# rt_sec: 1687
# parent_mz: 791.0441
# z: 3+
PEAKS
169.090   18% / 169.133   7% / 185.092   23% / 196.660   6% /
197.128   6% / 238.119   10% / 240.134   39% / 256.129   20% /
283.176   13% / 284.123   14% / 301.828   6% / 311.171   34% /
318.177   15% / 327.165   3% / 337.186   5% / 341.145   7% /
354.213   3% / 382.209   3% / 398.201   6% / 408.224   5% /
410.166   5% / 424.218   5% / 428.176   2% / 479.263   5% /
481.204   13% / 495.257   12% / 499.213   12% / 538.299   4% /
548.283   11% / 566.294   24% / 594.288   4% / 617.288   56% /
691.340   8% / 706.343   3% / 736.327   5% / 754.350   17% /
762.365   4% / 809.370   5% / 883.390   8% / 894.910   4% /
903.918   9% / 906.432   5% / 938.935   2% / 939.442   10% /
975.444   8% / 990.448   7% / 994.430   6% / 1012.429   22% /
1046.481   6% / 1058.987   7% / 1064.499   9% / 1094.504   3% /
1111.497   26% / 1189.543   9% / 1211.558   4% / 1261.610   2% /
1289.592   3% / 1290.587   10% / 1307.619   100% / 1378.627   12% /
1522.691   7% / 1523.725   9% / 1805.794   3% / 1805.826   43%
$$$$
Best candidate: SPAPAAAPADGSAPVVEEHPSDGNK
How sure: 99%
Modifications: none | Explained intensity: 76% | Backbone bonds with an ion: 13 of 24 | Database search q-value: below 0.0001 | From protein: Oxysterol-binding protein (SMACR_06422, A0A8S8ZH84) | Position in protein: 9-33 | Precursor neutral mass: 2370.110 Da
Peak labels:
int PV-CO: 169.13
b2: 185.09
int PV: 197.13
b3-H2O: 238.12
int APA: 240.13
b3: 256.13
int PAD: 284.12
int APAA: 311.17
y3: 318.18
int PAPA: 337.19
int PADG: 341.15
int PAPAA: 408.22
b5: 424.22
int PADGS: 428.18
int PAPAAA: 479.26
b6: 495.26
int PADGSA: 499.21
a7: 538.30
b7-H2O: 548.28
b7: 566.29
y6: 617.29
int PVVEEH: 691.34
y7: 754.35
y8: 883.39
y18-NH3++: 894.91
b11: 906.43
y19++: 938.94
b12-H2O: 975.44
y9-H2O: 994.43
y9: 1012.43
b13-H2O: 1046.48
b13: 1064.50
y10: 1111.50
y12-NH3: 1290.59
y12: 1307.62
y18: 1805.83

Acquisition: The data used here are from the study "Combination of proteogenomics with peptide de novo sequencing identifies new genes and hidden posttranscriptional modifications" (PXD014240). The sample was prepared from Sordaria macrospora. Sample details: strain: R19027 (wild type); genotype: wild type; genome: PRJNA391581; material: mycelium; time: 7 days; medium: BMM liquid medium; method: trypsin digestion, pH 8. Cleavage enzyme: trypsin.